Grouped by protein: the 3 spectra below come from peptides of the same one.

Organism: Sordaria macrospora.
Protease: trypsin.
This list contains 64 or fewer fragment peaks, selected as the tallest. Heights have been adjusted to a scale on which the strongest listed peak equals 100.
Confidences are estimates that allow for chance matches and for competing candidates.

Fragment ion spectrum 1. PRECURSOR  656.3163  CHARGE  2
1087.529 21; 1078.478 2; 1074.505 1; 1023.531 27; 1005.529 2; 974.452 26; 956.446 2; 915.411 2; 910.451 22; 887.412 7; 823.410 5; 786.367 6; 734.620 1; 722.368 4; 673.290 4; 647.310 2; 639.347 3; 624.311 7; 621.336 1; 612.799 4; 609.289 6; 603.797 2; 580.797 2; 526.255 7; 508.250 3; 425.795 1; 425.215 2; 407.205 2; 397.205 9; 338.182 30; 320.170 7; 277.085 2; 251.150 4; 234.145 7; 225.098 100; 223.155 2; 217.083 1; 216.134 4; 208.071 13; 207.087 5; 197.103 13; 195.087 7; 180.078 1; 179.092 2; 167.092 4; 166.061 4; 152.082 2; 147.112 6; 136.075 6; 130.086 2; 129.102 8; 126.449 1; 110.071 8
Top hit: SHLSTIM(ox)EYSK - firm
What each peak is: b2 225.098, b3 338.182, y9-CH4SO 1023.531, y8 974.452, y8-CH4SO 910.451, y9 1087.529, a2 197.103, y3 397.205, imm H 110.071, y1-H2O 129.102, b5 526.255, y2 234.145, y7 887.412, precursor-CH4SO^2 624.311, b6^2 320.170, y5-CH4SO 609.289, imm Y 136.075, b7 786.367, y1 147.112, b2-H2O 207.087, y10^2 612.799, y6-CH4SO 722.368, internal HL 251.150, y5 673.290, y2-H2O 216.134, b5-H2O 508.250, b6 639.347, y10-CH4SO^2 580.797, b4 425.215, internal HL-CO 223.155, b8 915.411, y8-H2O 956.446, internal M(ox)E 277.085, precursor-H2O^2 647.310, y1-NH3 130.086, b9 1078.478, y10-H2O^2 603.797, b4-H2O 407.205, b6-H2O 621.336

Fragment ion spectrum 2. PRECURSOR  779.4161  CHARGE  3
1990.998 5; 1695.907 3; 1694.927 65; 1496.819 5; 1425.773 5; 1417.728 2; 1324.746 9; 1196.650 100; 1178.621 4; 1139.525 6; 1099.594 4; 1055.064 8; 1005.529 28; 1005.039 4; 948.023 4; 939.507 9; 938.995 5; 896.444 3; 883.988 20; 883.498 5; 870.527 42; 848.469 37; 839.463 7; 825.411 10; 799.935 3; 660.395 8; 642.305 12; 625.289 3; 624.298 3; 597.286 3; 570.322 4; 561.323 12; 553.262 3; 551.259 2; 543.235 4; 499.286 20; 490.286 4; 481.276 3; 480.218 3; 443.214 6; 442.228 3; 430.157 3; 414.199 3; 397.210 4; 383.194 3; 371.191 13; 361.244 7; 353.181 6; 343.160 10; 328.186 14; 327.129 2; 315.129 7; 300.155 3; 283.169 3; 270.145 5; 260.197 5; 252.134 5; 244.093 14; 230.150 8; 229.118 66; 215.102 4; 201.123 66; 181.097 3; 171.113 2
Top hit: DLVDQAPTATKPNDPIVAETLK - firm
What each peak is: y11 1196.650, a2 201.123, b2 229.118, y16 1694.927, y8 870.527, internal PTATK 499.286, internal DQ 244.093, b3 328.186, internal PTAT 371.191, y5 561.323, b6 642.305, internal VDQ 343.160, y12 1324.746, internal TK 230.150, y6 660.395, internal DQA 315.129, y3 361.244, y16-NH3^2 839.463, b4 443.214, internal APT-H2O 252.134, y14 1496.819, internal APT 270.145, y18-NH3^2 938.995, y2 260.197, y19^2 1005.039, internal VD 215.102, y4 490.286, y10 1099.594, internal VDQA 414.199, b5-H2O 553.262, internal VAE 300.155, b6-H2O 624.298, internal PND 327.129, internal VA 171.113

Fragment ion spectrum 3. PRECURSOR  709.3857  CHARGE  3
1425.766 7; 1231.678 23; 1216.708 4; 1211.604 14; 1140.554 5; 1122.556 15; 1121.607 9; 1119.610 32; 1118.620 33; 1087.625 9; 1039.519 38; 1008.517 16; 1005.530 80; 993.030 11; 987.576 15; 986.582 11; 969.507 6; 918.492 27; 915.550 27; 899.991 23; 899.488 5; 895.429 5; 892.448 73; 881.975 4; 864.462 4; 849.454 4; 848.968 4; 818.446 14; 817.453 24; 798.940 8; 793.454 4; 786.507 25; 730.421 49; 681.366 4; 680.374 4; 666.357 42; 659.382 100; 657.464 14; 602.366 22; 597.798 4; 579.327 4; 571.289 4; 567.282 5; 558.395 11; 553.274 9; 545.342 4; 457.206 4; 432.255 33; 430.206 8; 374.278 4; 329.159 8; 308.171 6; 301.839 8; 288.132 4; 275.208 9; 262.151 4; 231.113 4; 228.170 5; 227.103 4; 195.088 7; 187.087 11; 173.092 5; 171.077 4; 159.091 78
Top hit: AAWTTAVGHILSTSAGGIGLSR - firm
What each peak is: y7 659.382, y11 1005.530, imm W 159.091, y8 730.421, y12 1118.620, y4 432.255, y10 918.492, y9 817.453, y13 1231.678, y6 602.366, b10 1008.517, b11 1121.607, b4 430.206, b3 329.159, internal GH 195.088, y15 1425.766, internal GHI 308.171, y19^2 899.488, b9 895.429, internal TA 173.092, internal WT 288.132, y18^2 848.968, y2 262.151, y5 545.342

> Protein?
Spo76 protein (SPO76, Q9UVY6).